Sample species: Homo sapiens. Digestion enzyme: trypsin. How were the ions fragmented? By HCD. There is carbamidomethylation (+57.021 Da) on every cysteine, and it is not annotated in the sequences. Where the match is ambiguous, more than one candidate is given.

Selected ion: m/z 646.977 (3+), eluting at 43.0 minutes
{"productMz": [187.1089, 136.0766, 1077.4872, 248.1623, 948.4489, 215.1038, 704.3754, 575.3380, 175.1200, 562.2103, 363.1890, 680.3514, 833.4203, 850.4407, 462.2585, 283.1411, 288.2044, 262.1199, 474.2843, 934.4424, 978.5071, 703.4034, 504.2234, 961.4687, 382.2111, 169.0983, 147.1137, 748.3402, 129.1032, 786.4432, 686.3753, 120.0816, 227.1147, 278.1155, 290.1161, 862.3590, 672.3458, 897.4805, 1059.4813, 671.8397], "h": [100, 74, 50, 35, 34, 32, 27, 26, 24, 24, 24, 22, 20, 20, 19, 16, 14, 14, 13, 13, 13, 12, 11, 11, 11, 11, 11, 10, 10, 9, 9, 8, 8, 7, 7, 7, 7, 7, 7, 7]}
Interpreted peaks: 147.11 is y1 +K, 248.16 is y2 +T, 363.19 is y3 +D, 462.26 is y4 +V, 575.34 is y5 +L, 703.40 is y6 +Q, 850.44 is y7 +M[Oxidation], 978.51 is y8 +Q, 680.35 is y12^2, 278.12 is b3 +GGY, 862.36 is b10, 129.10 is y1-H2O, 686.38 is y6-NH3, 786.44 is y7-CH4SO, 833.42 is y7-NH3, 961.47 is y8-NH3, 671.84 is y12-NH3^2, 562.21 is b7-H2O, 169.10 is int. PA, 187.11 is int. VD-CO, 215.10 is int. VD, 283.14 is int. PAN, 382.21 is int. PANV, 136.08 is imm Y, 672.35 is y12-NH3^2 isotope
Hits:
1) GGYGGGMPANVQM[Oxidation]QLVDTK - high
Modified residues: oxidation on M13
Intensity explained: 68%
Protein match: CDC42 small effector protein 2 (CDC42SE2, Q9NRR3)
Protein positions: 64-82
Organism: Homo sapiens
Order not shown by the fragments: G1-Y3, G4-M7, P8-N10